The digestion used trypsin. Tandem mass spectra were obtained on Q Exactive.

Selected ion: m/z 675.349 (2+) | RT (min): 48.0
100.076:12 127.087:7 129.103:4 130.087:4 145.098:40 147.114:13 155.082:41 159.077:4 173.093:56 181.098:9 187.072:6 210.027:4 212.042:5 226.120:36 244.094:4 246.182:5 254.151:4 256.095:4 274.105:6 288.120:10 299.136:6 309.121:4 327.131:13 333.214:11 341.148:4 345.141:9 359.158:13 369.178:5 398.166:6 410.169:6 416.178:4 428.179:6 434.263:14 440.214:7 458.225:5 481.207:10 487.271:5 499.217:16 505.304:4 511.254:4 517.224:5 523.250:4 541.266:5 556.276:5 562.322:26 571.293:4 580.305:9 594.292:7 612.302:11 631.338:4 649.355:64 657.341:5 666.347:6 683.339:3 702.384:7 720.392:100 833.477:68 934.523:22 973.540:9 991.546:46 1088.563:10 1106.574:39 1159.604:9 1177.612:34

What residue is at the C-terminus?
Lysine, i.e. K.

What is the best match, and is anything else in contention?
ATADGTLASGATSVK (confident, 99%)

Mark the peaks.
{"129.103": "y1-H2O", "130.087": "y1-NH3", "145.098": "a2", "147.114": "y1", "155.082": "b2-H2O", "159.077": "internal-GT", "173.093": "b2", "187.072": "internal-AD", "226.120": "b3-H2O", "244.094": "internal-ADG", "246.182": "y2", "256.095": "internal-DGT-H2O", "274.105": "internal-DGT", "288.120": "internal-TAD", "333.214": "y3", "341.148": "b4-H2O", "345.141": "internal-TADG", "359.158": "b4", "398.166": "b5-H2O", "416.178": "b5", "434.263": "y4", "487.271": "y11-H2O²⁺", "499.217": "b6-H2O", "505.304": "y5", "517.224": "b6", "562.322": "y6", "580.305": "y13-H2O²⁺", "612.302": "b7-H2O", "631.338": "y7-H2O", "649.355": "y7", "666.347": "prec-H2O²⁺", "683.339": "b8-H2O", "702.384": "y8-H2O", "720.392": "y8", "833.477": "y9", "934.523": "y10", "973.540": "y11-H2O", "991.546": "y11", "1088.563": "y12-H2O", "1106.574": "y12", "1159.604": "y13-H2O", "1177.612": "y13"}